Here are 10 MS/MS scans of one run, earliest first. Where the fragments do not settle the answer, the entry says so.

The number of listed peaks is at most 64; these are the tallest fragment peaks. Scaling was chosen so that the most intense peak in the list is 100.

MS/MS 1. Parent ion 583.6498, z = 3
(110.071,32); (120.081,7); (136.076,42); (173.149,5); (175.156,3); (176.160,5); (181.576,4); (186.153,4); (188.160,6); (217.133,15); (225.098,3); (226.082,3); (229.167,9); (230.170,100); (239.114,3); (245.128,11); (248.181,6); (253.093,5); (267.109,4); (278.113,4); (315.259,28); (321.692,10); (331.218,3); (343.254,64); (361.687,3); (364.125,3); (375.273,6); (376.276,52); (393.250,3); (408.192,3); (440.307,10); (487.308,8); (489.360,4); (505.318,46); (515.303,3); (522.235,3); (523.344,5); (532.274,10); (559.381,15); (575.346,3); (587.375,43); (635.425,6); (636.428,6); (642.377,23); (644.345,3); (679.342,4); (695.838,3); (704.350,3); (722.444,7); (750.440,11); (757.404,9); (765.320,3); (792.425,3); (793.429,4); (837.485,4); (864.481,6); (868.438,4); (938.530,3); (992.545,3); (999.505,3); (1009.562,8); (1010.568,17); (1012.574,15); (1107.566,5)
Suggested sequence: (+229.16)-LPFYNQDHEK(+229.16)
Probability correct: 0.99
Neutral mass: 1747.928 Da | Order not fixed by the main ion series: none
Explained peaks: 376.28 -> y1; 505.32 -> y2; 642.38 -> y3; 321.69 -> y3^2+; 757.40 -> y4; 999.51 -> y6; 343.25 -> b1; 440.31 -> b2; 587.38 -> b3; 750.44 -> b4; 864.48 -> b5; 992.55 -> b6; 1107.57 -> b7; 487.31 -> y2-H2O; 868.44 -> y5-NH3; 315.26 -> a1; 559.38 -> a3; 722.44 -> a4; 217.13 -> internal PF-CO; 225.10 -> internal DH-CO; 239.11 -> internal HE-CO; 245.13 -> internal PF; 253.09 -> internal DH; 267.11 -> internal HE; 278.11 -> internal YN; 408.19 -> internal PFY; 522.24 -> internal PFYN; 765.32 -> internal PFYNQD; 110.07 -> H immonium; 120.08 -> F immonium; 136.08 -> Y immonium; 230.17 -> cleaved tag

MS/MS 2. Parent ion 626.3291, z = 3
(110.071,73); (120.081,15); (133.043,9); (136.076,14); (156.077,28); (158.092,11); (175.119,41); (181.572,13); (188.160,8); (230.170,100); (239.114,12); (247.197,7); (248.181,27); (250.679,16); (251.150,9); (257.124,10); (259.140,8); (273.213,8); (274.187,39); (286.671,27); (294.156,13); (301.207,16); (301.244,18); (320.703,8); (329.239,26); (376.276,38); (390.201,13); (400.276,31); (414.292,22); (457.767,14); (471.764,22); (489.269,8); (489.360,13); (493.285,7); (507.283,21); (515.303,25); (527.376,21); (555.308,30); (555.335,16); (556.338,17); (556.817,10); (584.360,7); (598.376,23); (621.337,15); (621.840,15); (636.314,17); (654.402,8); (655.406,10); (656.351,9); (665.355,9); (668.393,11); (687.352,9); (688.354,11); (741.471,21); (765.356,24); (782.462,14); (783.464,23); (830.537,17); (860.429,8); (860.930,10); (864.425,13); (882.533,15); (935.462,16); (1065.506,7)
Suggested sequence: (+229.16)-ARDIQEAVESC(+57.02)LTR
Probability correct: 0.99
Taxon: Mus musculus | Neutral mass: 1875.965 Da | Order not fixed by the main ion series: R2-D3, I4-E6, S10-T13
Explained peaks: 175.12 -> y1; 636.31 -> y5; 765.36 -> y6; 864.43 -> y7; 935.46 -> y8; 301.21 -> b1; 286.67 -> b3^2+; 471.76 -> b6^2+; 507.28 -> b7^2+; 556.82 -> b8^2+; 621.34 -> b9^2+; 158.09 -> y1-NH3; 259.14 -> y2-NH3; 555.31 -> b3-NH3; 668.39 -> b4-NH3; 273.21 -> a1; 133.04 -> C(cam) immonium; 230.17 -> cleaved tag; 621.84 -> b9^2+ isotope

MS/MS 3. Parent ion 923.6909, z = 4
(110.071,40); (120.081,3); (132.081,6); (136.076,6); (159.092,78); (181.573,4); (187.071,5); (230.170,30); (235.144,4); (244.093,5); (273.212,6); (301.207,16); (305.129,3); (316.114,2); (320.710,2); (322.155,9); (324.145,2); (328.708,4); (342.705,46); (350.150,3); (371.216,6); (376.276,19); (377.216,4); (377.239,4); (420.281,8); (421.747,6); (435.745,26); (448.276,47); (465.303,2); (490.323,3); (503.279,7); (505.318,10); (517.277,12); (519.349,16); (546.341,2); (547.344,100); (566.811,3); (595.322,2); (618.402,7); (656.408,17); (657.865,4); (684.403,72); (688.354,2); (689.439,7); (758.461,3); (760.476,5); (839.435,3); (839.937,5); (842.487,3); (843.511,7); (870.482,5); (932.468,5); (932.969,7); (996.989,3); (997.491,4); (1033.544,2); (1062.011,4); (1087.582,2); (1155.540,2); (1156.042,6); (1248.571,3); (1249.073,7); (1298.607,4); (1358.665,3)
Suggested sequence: (+229.16)-AFVHWYVGEGM(+15.99)EEGEFSEAREDMAALEK(+229.16)
Probability correct: 0.50
Other possibilities: (+229.16)-AFVHWYVGEGMEEGEFSEAREDM(+15.99)AALEK(+229.16) - 0.45
The doubt is over which residue is modified.
Neutral mass: 3690.734 Da
Explained peaks (top candidate): 376.28 -> y1; 505.32 -> y2; 618.40 -> y3; 689.44 -> y4; 760.48 -> y5; 301.21 -> b1; 448.28 -> b2; 547.34 -> b3; 684.40 -> b4; 342.71 -> b4^2+; 870.48 -> b5; 435.75 -> b5^2+; 1033.54 -> b6; 517.28 -> b6^2+; 566.81 -> b7^2+; 595.32 -> b8^2+; 688.35 -> b10^2+; 273.21 -> a1; 420.28 -> a2; 519.35 -> a3; 656.41 -> a4; 842.49 -> a5; 187.07 -> internal GE; 244.09 -> internal GEG; 316.11 -> internal EEG; 322.16 -> internal WY-CO; 324.15 -> internal HW; 350.15 -> internal WY; 110.07 -> H immonium; 120.08 -> F immonium; 136.08 -> Y immonium; 159.09 -> W immonium; 230.17 -> cleaved tag

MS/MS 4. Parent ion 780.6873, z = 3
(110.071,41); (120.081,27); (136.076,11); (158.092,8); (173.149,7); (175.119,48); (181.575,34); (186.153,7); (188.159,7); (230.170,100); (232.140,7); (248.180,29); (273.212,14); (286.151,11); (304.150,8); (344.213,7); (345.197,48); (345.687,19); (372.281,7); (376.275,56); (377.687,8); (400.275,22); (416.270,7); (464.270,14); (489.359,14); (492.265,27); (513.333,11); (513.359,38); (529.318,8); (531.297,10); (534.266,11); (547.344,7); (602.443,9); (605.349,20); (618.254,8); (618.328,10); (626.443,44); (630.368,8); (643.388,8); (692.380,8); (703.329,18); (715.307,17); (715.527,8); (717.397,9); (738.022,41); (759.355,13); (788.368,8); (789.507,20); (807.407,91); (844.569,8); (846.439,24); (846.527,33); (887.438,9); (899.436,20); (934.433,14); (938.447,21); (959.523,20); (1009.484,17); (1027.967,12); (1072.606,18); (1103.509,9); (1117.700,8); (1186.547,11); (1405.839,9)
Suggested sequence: (+229.16)-DFLSDMAM(+15.99)SEVDRFM(+15.99)ER
Probability correct: 0.99
Taxon: Mus musculus | Neutral mass: 2339.040 Da | Order not fixed by the main ion series: M8-D12, R13-E16
Explained peaks: 175.12 -> y1; 377.69 -> y5^2+; 345.20 -> b1; 492.27 -> b2; 605.35 -> b3; 692.38 -> b4; 807.41 -> b5; 938.45 -> b6; 1009.48 -> b7; 158.09 -> y1-NH3; 286.15 -> y2-H2O; 534.27 -> y4-CH4SO; 345.69 -> y5-CH4SO^2+; 464.27 -> a2; 759.36 -> parent-CH4SO^3+; 120.08 -> F immonium; 230.17 -> cleaved tag
Probable co-eluting peptide: (+229.16)-DVSSVELLLK(+229.16) [z=2] - 376.28 -> y1; 489.36 -> y2; 531.30 -> b3; 602.44 -> y3; 618.33 -> b4; 715.53 -> y4; 717.40 -> b5; 844.57 -> y5; 846.44 -> b6; 959.52 -> b7; 1072.61 -> b8; 1117.70 -> y8

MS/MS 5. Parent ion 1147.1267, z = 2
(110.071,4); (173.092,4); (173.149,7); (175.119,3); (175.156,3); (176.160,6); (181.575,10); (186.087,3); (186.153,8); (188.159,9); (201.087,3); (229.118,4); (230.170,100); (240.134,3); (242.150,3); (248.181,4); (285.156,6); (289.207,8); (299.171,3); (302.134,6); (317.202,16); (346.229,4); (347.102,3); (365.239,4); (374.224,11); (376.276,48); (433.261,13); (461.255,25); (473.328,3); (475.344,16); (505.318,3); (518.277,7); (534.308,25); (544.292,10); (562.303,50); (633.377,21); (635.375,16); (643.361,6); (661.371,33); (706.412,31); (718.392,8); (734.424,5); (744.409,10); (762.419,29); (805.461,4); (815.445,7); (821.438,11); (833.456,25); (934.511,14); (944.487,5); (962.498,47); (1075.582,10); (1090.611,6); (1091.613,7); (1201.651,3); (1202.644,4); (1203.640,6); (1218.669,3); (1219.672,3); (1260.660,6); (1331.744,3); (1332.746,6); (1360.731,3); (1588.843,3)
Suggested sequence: (+229.16)-SGSTVTAEIQGVIDAC(+57.02)VK(+229.16)
Probability correct: 0.99
Taxon: Mus musculus | Neutral mass: 2292.239 Da | Order not fixed by the main ion series: V12-I13
Explained peaks: 376.28 -> y1; 475.34 -> y2; 635.38 -> y3; 706.41 -> y4; 821.44 -> y5; 1090.61 -> y8; 1218.67 -> y9; 1331.74 -> y10; 317.20 -> b1; 374.22 -> b2; 461.26 -> b3; 562.30 -> b4; 661.37 -> b5; 762.42 -> b6; 833.46 -> b7; 962.50 -> b8; 1075.58 -> b9; 1203.64 -> b10; 1260.66 -> b11; 1201.65 -> y9-NH3; 544.29 -> b4-H2O; 643.36 -> b5-H2O; 744.41 -> b6-H2O; 815.45 -> b7-H2O; 944.49 -> b8-H2O; 289.21 -> a1; 346.23 -> a2; 433.26 -> a3; 534.31 -> a4; 633.38 -> a5; 734.42 -> a6; 805.46 -> a7; 173.09 -> internal TA; 186.09 -> internal QG; 201.09 -> internal AE; 229.12 -> internal ID; 242.15 -> internal IQ; 285.16 -> internal QGV; 299.17 -> internal IQG; 302.13 -> internal TAE; 347.10 -> internal DAC(+57.02); 230.17 -> cleaved tag; 1091.61 -> y8 isotope; 1202.64 -> y9-NH3 isotope; 1219.67 -> y9 isotope

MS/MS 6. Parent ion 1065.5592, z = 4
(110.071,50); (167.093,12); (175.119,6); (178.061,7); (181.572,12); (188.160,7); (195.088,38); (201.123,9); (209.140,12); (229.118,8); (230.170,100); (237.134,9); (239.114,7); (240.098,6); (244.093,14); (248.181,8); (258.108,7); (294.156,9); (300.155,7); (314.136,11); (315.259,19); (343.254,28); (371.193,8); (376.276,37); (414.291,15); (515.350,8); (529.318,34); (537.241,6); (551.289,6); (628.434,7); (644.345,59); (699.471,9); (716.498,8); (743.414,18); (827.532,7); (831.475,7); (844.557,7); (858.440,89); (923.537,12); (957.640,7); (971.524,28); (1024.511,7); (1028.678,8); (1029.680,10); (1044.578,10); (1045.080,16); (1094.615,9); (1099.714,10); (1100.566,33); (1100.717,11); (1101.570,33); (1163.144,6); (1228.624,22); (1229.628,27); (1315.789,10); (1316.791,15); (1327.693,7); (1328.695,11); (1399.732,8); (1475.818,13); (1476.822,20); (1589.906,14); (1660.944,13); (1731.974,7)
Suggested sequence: (+229.16)-LADDVDLEQVANETHGHVGADLAALC(+57.02)SEAALQAIRK(+229.16)
Probability correct: 0.99
Taxon: Mus musculus | Neutral mass: 4258.208 Da | Order not fixed by the main ion series: A11-L25, S27-E28, A33-R35
Explained peaks: 376.28 -> y1; 716.50 -> y4; 844.56 -> y5; 957.64 -> y6; 1028.68 -> y7; 1099.71 -> y8; 1315.79 -> y10; 1475.82 -> y11; 343.25 -> b1; 414.29 -> b2; 529.32 -> b3; 644.35 -> b4; 743.41 -> b5; 858.44 -> b6; 971.52 -> b7; 1100.57 -> b8; 1228.62 -> b9; 1327.69 -> b10; 515.35 -> y2-NH3; 628.43 -> y3-NH3; 699.47 -> y4-NH3; 827.53 -> y5-NH3; 315.26 -> a1; 167.09 -> internal HG-CO; 195.09 -> internal HG; 201.12 -> internal DL-CO; 209.14 -> internal HV-CO; 229.12 -> internal DL; 237.13 -> internal HV; 239.11 -> internal TH; 240.10 -> internal EQ-H2O; 244.09 -> internal NE; 258.11 -> internal EQ; 294.16 -> internal GHV; 300.16 -> internal ADL; 371.19 -> internal LEQ; 110.07 -> H immonium; 230.17 -> cleaved tag; 1029.68 -> y7 isotope; 1100.72 -> y8 isotope; 1101.57 -> b8 isotope; 1229.63 -> b9 isotope; 1316.79 -> y10 isotope; 1328.70 -> b10 isotope; 1476.82 -> y11 isotope

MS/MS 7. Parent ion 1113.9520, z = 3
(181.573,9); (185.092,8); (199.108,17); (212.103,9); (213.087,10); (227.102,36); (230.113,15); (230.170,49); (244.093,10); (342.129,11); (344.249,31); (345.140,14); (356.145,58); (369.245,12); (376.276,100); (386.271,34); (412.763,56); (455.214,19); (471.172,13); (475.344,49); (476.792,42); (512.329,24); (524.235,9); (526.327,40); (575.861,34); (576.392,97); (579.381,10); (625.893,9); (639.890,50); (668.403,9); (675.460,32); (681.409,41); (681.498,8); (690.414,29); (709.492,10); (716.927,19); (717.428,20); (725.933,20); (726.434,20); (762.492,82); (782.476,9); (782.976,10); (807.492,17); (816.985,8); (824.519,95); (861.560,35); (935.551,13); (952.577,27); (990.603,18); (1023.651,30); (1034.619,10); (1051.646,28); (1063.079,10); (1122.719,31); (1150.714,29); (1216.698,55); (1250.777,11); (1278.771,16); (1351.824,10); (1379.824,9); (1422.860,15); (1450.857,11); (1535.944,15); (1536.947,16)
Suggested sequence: (+229.16)-RPLIDQVVQTALSETQDPEEVSVTVK(+229.16)
Probability correct: 0.99
Neutral mass: 3338.834 Da | Order not fixed by the main ion series: P2-I4, S13-D17, P18-E19
Explained peaks: 376.28 -> y1; 475.34 -> y2; 576.39 -> y3; 675.46 -> y4; 762.49 -> y5; 861.56 -> y6; 990.60 -> y7; 1216.70 -> y9; 386.27 -> b1; 709.49 -> b4; 824.52 -> b5; 412.76 -> b5^2+; 952.58 -> b6; 476.79 -> b6^2+; 1051.65 -> b7; 526.33 -> b7^2+; 1150.71 -> b8; 575.86 -> b8^2+; 1278.77 -> b9; 639.89 -> b9^2+; 1379.82 -> b10; 690.41 -> b10^2+; 1450.86 -> b11; 725.93 -> b11^2+; 782.48 -> b12^2+; 579.38 -> b3-NH3; 807.49 -> b5-NH3; 935.55 -> b6-NH3; 1034.62 -> b7-NH3; 681.41 -> b10-H2O^2+; 716.93 -> b11-H2O^2+; 816.99 -> b13-H2O^2+; 681.50 -> a4; 1023.65 -> a7; 1122.72 -> a8; 1250.78 -> a9; 1351.82 -> a10; 1422.86 -> a11; 185.09 -> internal DP-CO; 199.11 -> internal PE-CO; 212.10 -> internal QT-H2O; 213.09 -> internal DP; 227.10 -> internal PE; 230.11 -> internal QT; 244.09 -> internal DQ; 342.13 -> internal DPE; 345.14 -> internal TQD; 356.15 -> internal PEE; 455.21 -> internal PEEV; 471.17 -> internal DPEE; 230.17 -> cleaved tag; 717.43 -> b11-H2O^2+ isotope; 726.43 -> b11^2+ isotope; 782.98 -> b12^2+ isotope

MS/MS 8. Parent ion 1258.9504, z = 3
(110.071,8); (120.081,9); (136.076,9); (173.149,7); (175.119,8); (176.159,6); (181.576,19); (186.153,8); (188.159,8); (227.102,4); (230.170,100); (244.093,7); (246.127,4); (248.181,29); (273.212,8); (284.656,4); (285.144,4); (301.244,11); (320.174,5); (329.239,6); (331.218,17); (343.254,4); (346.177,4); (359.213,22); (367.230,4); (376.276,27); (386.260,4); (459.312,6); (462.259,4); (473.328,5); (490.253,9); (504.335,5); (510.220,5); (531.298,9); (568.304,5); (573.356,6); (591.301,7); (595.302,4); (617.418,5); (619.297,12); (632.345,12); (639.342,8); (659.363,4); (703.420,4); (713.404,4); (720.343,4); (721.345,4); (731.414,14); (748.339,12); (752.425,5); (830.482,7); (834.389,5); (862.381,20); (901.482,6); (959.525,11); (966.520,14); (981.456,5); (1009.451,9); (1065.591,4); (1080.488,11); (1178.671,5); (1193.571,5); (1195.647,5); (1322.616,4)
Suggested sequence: (+229.16)-EMEENFALEAANYQDTIGRLQDEIQNM(+15.99)K(+229.16)
Probability correct: 0.90
Taxon: Mus musculus | Neutral mass: 3773.829 Da | Order not fixed by the main ion series: A10-M27
Explained peaks: 376.28 -> y1; 359.21 -> b1; 490.25 -> b2; 619.30 -> b3; 748.34 -> b4; 862.38 -> b5; 1009.45 -> b6; 1080.49 -> b7; 1193.57 -> b8; 1322.62 -> b9; 459.31 -> y2-CH4SO; 573.36 -> y3-CH4SO; 331.22 -> a1; 462.26 -> a2; 591.30 -> a3; 720.34 -> a4; 834.39 -> a5; 981.46 -> a6; 120.08 -> F immonium; 136.08 -> Y immonium; 230.17 -> cleaved tag

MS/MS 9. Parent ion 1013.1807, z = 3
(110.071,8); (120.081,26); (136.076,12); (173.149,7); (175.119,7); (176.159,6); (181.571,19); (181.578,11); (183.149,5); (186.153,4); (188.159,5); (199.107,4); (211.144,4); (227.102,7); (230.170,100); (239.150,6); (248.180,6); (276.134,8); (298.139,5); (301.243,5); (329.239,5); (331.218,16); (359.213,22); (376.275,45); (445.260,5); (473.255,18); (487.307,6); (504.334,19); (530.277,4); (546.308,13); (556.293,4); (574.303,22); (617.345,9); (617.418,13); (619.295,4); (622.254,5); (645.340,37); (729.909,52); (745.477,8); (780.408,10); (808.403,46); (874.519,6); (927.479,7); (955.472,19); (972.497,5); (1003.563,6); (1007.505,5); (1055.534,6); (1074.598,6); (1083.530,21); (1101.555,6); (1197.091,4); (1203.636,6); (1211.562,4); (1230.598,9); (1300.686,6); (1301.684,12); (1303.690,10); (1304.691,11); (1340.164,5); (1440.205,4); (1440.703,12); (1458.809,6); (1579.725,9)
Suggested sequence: (+229.16)-ENTAYFQFFSDVREAEEQLQK(+229.16)
Probability correct: 0.99
Taxon: Mus musculus | Neutral mass: 3036.520 Da | Order not fixed by the main ion series: F9-D11, V12-R13
Explained peaks: 376.28 -> y1; 504.33 -> y2; 617.42 -> y3; 745.48 -> y4; 874.52 -> y5; 1003.56 -> y6; 1074.60 -> y7; 1203.64 -> y8; 1458.81 -> y10; 729.91 -> y10^2+; 1197.09 -> y17^2+; 1340.16 -> y20^2+; 359.21 -> b1; 473.26 -> b2; 574.30 -> b3; 645.34 -> b4; 808.40 -> b5; 955.47 -> b6; 1083.53 -> b7; 1230.60 -> b8; 1579.73 -> b11; 487.31 -> y2-NH3; 556.29 -> b3-H2O; 331.22 -> a1; 445.26 -> a2; 546.31 -> a3; 617.35 -> a4; 780.41 -> a5; 927.48 -> a6; 1055.53 -> a7; 1007.51 -> parent-NH3^3+; 276.13 -> internal FQ; 120.08 -> F immonium; 136.08 -> Y immonium; 230.17 -> cleaved tag

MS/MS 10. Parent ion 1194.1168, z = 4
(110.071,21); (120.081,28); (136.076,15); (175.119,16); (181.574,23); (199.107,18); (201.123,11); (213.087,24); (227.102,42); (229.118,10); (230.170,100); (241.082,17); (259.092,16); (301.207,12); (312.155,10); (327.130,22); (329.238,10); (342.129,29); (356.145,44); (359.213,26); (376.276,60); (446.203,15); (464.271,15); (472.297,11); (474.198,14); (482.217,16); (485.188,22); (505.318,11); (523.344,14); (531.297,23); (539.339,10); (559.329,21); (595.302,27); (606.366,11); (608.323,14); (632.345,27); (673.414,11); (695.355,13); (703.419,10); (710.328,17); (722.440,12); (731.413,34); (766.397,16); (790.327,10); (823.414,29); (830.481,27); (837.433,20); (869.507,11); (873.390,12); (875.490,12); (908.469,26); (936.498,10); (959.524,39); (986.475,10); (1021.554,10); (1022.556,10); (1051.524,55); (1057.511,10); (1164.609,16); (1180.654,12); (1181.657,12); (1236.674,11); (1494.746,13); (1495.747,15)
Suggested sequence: (+229.16)-AYSGSQIDILIDQGK(+229.16)DDEFLSNGQLLPDNFIAAC(+57.02)TEK(+229.16)
Probability correct: 0.90
Taxon: Mus musculus | Neutral mass: 4772.438 Da | Order not fixed by the main ion series: S3-G4, L10-L26, P27-F30
Explained peaks: 376.28 -> y1; 505.32 -> y2; 606.37 -> y3; 766.40 -> y4; 837.43 -> y5; 908.47 -> y6; 1021.55 -> y7; 1494.75 -> y11; 301.21 -> b1; 464.27 -> b2; 608.32 -> b4; 695.36 -> b5; 823.41 -> b6; 936.50 -> b7; 1051.52 -> b8; 1164.61 -> b9; 327.13 -> internal PDN; 474.20 -> internal PDNF; 120.08 -> F immonium; 136.08 -> Y immonium; 230.17 -> cleaved tag; 1022.56 -> y7 isotope; 1495.75 -> y11 isotope

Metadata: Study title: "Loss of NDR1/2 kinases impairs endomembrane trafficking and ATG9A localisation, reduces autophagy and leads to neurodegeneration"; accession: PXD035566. Taxonomy: Mus musculus. Sample details: strain: C57BL/6J background; material: hippocampus; time: postnatal day 20; extract: total proteome (phospho-enrichment flow-through), high-pH reversed-phase fraction; tmt mix: 5 control and 5 Ndr1/2 double knockout hippocampi; fraction: high-pH fraction 4. The protease here was trypsin. Instrument = Orbitrap Eclipse; fragmentation = HCD.